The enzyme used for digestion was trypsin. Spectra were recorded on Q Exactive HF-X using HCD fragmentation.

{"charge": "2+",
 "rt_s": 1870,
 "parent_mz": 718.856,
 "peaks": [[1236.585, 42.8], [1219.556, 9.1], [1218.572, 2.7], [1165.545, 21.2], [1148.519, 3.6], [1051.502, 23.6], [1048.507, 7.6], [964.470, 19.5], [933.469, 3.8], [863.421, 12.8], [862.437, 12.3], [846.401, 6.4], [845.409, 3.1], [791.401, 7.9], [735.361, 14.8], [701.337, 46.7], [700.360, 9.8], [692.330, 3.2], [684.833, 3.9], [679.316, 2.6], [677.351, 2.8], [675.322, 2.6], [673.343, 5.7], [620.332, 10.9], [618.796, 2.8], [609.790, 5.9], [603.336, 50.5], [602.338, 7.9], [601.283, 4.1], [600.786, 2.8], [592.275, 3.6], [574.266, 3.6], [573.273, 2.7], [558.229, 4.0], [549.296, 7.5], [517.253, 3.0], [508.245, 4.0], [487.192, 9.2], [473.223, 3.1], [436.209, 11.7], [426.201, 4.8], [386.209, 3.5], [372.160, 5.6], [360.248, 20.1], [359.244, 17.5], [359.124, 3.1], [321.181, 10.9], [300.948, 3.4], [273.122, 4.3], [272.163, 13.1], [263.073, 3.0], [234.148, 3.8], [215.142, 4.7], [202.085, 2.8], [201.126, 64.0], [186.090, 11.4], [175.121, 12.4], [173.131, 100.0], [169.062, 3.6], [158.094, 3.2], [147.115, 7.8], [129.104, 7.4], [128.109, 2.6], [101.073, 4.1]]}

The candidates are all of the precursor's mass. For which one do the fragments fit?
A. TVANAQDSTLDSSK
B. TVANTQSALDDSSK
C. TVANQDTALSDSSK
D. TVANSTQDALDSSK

D, that is, TVANSTQDALDSSK. Series b and y, matched ions: 12 for A, 12 for B, 11 for C and 16 for D.

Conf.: near certain, 99%
Explained peaks: 173.131 is a2, 201.126 is b2, 1236.585 is y12, 1051.502 is y10, 1165.545 is y11, 964.470 is y9, 735.361 is y7, 272.163 is b3, 863.421 is y8, 436.209 is y4, 186.090 is internal AN, 620.332 is y6, 321.181 is y3, 1219.556 is y12-NH3, 147.115 is y1, 549.296 is y5, 129.104 is y1-H2O, 846.401 is y8-NH3, 609.790 is y12-H2O++, 273.122 is internal ANS, 101.073 is imm. Q, 234.148 is y2, 1148.519 is y11-NH3, 386.209 is b4, 158.094 is internal AN-CO, 845.409 is y8-H2O, 517.253 is y10-H2O++, 202.085 is internal NS, 618.796 is y12++, 1218.572 is y12-H2O
Probably co-isolated: EIM[Oxidation]DAANDTGASVK (2+, m/z 719.34): 677.351 is y7, 791.401 is y8, 862.437 is y9, 933.469 is y10, 1048.507 is y11